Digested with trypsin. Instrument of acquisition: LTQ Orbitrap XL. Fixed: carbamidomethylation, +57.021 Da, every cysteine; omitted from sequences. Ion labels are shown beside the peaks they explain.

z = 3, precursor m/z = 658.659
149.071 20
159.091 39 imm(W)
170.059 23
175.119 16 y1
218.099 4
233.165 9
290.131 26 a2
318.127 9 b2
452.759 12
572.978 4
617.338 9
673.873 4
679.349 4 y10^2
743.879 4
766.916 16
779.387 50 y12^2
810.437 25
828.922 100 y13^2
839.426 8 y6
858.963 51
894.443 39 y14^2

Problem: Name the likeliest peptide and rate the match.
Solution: WMVAENTFRPPWFHR
Reliability: 99%
Also possible: none

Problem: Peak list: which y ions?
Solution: y1, y6, y10, y12, y13 and y14.

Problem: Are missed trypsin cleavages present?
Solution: Count: 0.

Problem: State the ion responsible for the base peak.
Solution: m/z 828.922 is labelled y13^2, which refers to the last 13 residues (VAENTFRPPWFHR), charge 2+.